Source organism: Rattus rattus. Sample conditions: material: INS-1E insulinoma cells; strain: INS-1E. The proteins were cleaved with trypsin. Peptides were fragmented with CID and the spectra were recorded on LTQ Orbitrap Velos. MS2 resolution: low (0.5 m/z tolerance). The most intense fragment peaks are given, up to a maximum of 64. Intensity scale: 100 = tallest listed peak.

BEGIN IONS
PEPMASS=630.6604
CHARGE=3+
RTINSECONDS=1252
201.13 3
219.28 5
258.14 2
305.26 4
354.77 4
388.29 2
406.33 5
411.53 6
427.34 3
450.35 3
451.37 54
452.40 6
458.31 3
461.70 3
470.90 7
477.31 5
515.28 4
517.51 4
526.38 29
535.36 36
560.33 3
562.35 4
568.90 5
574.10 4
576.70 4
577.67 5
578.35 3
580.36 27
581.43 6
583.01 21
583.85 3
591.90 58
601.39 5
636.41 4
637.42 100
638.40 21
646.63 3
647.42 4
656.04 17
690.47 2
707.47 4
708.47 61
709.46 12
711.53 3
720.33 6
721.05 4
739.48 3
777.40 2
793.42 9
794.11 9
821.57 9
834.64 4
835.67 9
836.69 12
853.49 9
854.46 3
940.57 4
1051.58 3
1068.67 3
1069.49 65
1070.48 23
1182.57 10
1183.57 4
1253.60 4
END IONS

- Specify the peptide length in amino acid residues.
  Residue count: 12.

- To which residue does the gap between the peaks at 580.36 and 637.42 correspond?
  The difference is 57.06, which corresponds to glycine (G), residue mass 57.02.

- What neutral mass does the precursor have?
  1888.959 Da; that is (m/z − 1.00728) times 3.

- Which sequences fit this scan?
  [+304.2054]-TAM[+15.9949]DNSEIAGEK[+304.2054] (very high)

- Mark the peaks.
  [(451.37, "y1 +K[+304.2054]"), (580.36, "y2 +E"), (637.42, "y3 +G"), (708.47, "y4 +A"), (354.77, "y4^2+"), (821.57, "y5 +I"), (707.47, "y10^2+"), (406.33, "b1 +[+304.2054]-T"), (477.31, "b2 +A"), (739.48, "b4 +M[+15.9949]D"), (853.49, "b5 +N"), (940.57, "b6 +S"), (470.90, "b6^2+"), (1069.49, "b7 +E"), (535.36, "b7^2+"), (1182.57, "b8 +I"), (591.90, "b8^2+"), (1253.60, "b9 +A"), (656.04, "b10^2+ +G"), (720.33, "b11^2+ +E"), (562.35, "y2-H2O"), (690.47, "y4-H2O"), (526.38, "b7-H2O^2+"), (583.01, "b8-H2O^2+"), (452.40, "y1 isotope"), (581.43, "y2 isotope"), (638.40, "y3 isotope"), (709.46, "y4 isotope"), (854.46, "b5 isotope"), (1070.48, "b7 isotope"), (1183.57, "b8 isotope")]